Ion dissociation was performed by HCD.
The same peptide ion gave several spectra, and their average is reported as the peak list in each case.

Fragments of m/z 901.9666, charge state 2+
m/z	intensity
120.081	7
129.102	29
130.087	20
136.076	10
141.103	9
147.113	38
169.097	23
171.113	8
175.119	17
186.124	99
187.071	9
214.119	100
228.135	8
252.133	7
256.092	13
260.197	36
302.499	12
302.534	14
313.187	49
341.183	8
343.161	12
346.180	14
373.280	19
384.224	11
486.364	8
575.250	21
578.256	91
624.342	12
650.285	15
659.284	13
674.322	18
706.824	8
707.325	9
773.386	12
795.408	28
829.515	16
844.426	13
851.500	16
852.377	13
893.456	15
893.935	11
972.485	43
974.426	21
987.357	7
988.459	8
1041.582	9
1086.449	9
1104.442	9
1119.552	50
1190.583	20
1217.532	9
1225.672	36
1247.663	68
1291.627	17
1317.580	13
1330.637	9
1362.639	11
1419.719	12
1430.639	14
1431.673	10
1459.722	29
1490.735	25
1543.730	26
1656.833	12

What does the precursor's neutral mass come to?
Neutral mass = 2 × (m/z − 1.00728) = 1801.919 Da.

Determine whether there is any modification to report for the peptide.
Yes, it has a sodium ion in place of a proton on D6.

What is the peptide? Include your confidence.
#1 NVVAGDPSPDGQGTLLIK with a sodium ion in place of a proton (+21.982 Da); the site is not settled (99%)

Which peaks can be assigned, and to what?
- 129.102: y1-H2O
- 130.087: y1-NH3
- 147.113: y1
- 171.113: int(VA)
- 186.124: a2
- 214.119: b2
- 228.135: int(VAG)
- 260.197: y2
- 313.187: b3
- 373.280: y3
- 384.224: b4
- 486.364: y4
- 578.256: b6
- 795.408: y16^2
- 829.515: y8
- 893.456: p-NH3^2
- 974.426: b10
- 1041.582: y10
- 1225.672: y12
- 1317.580: b14
- 1419.719: y14
- 1430.639: b15
- 1490.735: y15
- 1543.730: b16
- 1656.833: b17

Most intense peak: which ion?
Identity of m/z 214.119: b2 - the first 2 residues (NV), charge 1+.

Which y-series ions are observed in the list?
y1, y2, y3, y4, y8, y10, y12, y14, y15 and y16.

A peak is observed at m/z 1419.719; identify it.
The ion y14 accounts for m/z 1419.719: the last 14 residues (GDPSPDGQGTLLIK), charge 1+.

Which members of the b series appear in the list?
b2, b3, b4, b6, b10, b14, b15, b16 and b17.